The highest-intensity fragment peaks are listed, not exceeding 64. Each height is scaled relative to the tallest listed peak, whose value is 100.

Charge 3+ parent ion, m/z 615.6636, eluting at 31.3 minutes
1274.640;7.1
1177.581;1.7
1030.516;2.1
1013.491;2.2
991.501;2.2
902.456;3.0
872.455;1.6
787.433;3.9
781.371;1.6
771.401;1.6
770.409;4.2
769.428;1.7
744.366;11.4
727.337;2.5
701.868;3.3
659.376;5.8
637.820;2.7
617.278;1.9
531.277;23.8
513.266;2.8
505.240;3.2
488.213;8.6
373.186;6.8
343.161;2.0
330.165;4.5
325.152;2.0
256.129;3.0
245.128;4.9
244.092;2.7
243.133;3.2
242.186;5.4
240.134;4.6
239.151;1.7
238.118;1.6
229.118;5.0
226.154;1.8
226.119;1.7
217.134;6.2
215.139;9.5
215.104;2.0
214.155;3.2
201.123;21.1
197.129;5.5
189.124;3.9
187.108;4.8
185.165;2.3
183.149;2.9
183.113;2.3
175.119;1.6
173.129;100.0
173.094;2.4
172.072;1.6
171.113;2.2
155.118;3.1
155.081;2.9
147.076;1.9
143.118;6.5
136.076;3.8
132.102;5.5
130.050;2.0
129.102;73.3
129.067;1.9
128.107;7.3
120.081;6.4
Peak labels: 173.129 -> a2 | 531.277 -> y6 | 201.123 -> b2 | 744.366 -> int PFQDQK | 215.139 -> int EL-CO | 488.213 -> int PFQD | 1274.640 -> y12 | 373.186 -> int PFQ | 120.081 -> imm F | 217.134 -> int PF-CO | 659.376 -> y7 | 132.102 -> y1 | 242.186 -> int LK | 229.118 -> int VE | 245.128 -> int PF | 330.165 -> b3 | 770.409 -> y8-NH3 | 189.124 -> y2 | 787.433 -> y8 | 701.868 -> y13++ | 243.133 -> int EL | 256.129 -> int PGT | 902.456 -> y9 | 155.081 -> int PG | 513.266 -> y6-H2O | 244.092 -> int QD | 637.820 -> y12++ | 183.113 -> b2-H2O | 171.113 -> y2-H2O | 1013.491 -> y10-NH3 | 1030.516 -> y10 | 343.161 -> int PGTS | 226.154 -> int KP | 769.428 -> y8-H2O | 1177.581 -> y11 | 872.455 -> y16++ | 238.118 -> int PGT-H2O
Leading candidate: TVELKPFQDQKPGTSGL
How sure: 0.99
Molecular formula: C82H133N21O27
Monoisotopic mass: 1843.9680 Da
Intensity explained: 66%
Bonds covered: 13 of 16
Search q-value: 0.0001
Protein match: Phosphoglucomutase (AA0117_g12174, A0A177DAP4)
Precursor neutral mass: 1843.969 Da
Termini: one end was not made by the enzyme
Order taken from the database: P12-S15

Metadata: The protein sample was treated with trypsin for digestion. Instrument of acquisition: Q Exactive.